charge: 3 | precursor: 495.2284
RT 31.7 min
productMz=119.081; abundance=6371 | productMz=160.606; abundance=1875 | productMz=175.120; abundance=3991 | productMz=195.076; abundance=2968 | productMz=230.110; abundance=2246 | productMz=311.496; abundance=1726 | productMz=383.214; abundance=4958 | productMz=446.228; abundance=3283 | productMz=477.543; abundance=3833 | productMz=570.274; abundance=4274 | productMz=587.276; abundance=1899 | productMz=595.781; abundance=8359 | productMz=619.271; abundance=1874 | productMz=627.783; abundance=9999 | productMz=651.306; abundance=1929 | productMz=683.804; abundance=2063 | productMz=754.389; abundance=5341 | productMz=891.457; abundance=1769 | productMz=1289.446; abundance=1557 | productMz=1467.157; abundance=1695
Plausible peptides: {"TQDM[Oxidation]THGNSLAHR": "99%"}
Calculated mass: 1482.6634 Da | Precursor error: -0.0 ppm | Matched intensity: 64% | Protein: Large ribosomal subunit protein uL3 (rplC, A0A1S2AJB0) | Neutral mass: 1482.663 Da | Residues the ladder does not order: T1-Q2, M4-T5, G7-L10, A11-H12
Labelled peaks:
| m/z | ion |
|---|---|
| 175.12 | y1 |
| 230.11 | b2 |
| 383.21 | y3 |
| 446.23 | y8++ |
| 570.27 | y10++ |
| 595.78 | y11-CH4SO++ |
| 619.27 | y11-NH3++ |
| 627.78 | y11++ |
| 754.39 | y7 |
| 891.46 | y8 |

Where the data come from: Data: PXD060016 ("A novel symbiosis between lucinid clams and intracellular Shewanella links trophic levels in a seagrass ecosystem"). The sample: organism: Loripes orbiculatus with symbionts (Candidatus Thiodiazotropha taylori, Shewanella sp.); material: gill tissue; setting: intertidal seagrass sediment. Enzymatic digestion was performed using trypsin. Spectra from Q Exactive HF, fragmentation method HCD.